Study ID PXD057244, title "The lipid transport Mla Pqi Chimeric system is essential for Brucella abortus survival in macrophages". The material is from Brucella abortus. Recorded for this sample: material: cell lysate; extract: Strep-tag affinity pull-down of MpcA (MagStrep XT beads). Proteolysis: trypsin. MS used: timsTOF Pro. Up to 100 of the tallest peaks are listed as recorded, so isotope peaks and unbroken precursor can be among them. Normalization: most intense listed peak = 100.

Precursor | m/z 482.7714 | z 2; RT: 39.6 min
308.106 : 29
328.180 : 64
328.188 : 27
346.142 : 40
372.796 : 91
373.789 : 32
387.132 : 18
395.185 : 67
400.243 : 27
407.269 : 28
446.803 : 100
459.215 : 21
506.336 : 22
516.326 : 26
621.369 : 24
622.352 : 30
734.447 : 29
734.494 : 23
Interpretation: ETLDVLFK
Conf.: 99%
Not ruled out: nothing close
PTMs: none; Molecular formula: C45H73N9O14; Theoretical neutral mass: 963.5277 Da; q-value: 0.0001; Source protein: UvrABC system protein A (uvrA, P0C0Z2); Position in protein: 796-803; Measured neutral mass: 963.528 Da
Fragment annotation: 407.27: y3, 506.34: y4, 621.37: y5, 734.45: y6, 459.22: b4